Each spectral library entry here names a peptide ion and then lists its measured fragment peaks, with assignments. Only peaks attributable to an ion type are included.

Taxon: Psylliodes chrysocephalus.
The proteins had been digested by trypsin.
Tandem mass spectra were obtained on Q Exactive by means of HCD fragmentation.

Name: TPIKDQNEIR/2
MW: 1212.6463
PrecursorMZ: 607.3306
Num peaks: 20
84.081 29 imm(K-NH3)
86.097 64 imm(L/I)
102.056 6 imm(E)
171.113 41 a2
175.119 23 y1
199.107 44 b2
242.186 12 internal IK
288.202 52 y2
294.178 8 b3-H2O
312.190 32 b3
339.237 6 internal PIK
451.736 52 y7^2+
508.275 24 y8^2+
556.810 75 y9^2+
598.328 57 precursor-H2O^2+
598.819 51 precursor-NH3^2+
659.343 30 y5
774.371 100 y6
902.469 88 y7
1015.536 35 y8
Assignment confidence: 0.99

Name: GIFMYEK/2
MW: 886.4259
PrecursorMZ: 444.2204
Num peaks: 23
84.081 2 imm(K-NH3)
86.097 26 imm(L/I)
120.081 25 imm(F)
129.102 8 y1-H2O
130.086 3 y1-NH3
136.076 4 imm(Y)
143.118 100 a2
147.113 10 y1
171.113 14 b2
251.121 10 internal FM-CO
258.145 7 y2-H2O
267.117 2 internal MY-CO
276.155 8 y2
279.115 9 internal FM
293.113 4 internal YE
295.111 2 internal MY
318.181 2 b3
359.166 3 y5^2+
424.153 1 internal MYE
439.218 16 y3
442.178 3 internal FMY
570.259 10 y4
717.327 14 y5
Assignment confidence: 0.99

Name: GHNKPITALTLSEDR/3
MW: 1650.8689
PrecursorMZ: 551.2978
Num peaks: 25
167.093 11 a2
175.119 38 y1
195.088 46 b2
290.146 25 y2
309.127 9 b3
324.184 6 b6^2+
365.702 8 b7-H2O^2+
374.707 6 b7^2+
387.222 7 internal TALT
401.224 13 b8-H2O^2+
410.227 20 b8^2+
419.189 10 y3
437.224 9 b4
466.769 12 b9^2+
506.220 71 y4
508.289 10 b10-H2O^2+
517.297 9 b10^2+
534.272 7 b5
619.302 60 y5
647.364 10 b6
720.352 100 y6
815.434 22 y7-H2O
819.450 14 b8
833.437 25 y7
1005.523 11 y9
Assignment confidence: 0.99

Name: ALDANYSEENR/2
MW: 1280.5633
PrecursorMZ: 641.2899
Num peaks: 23
157.134 100 a2
159.076 30 internal DA-CO
175.119 18 y1
185.129 44 b2
187.071 11 internal DA
201.123 5 internal LD-CO
229.118 12 internal LD
289.163 6 y2
300.155 55 b3
301.113 10 internal DAN
371.193 5 b4
418.202 6 y3
468.210 9 b5-NH3
485.234 4 b5
529.238 4 y4-H2O
547.247 12 y4
632.288 13 precursor-H2O^2+
634.278 67 y5
797.344 38 y6
894.361 4 y7-NH3
911.385 42 y7
982.425 23 y8
1097.448 59 y9
Assignment confidence: 0.99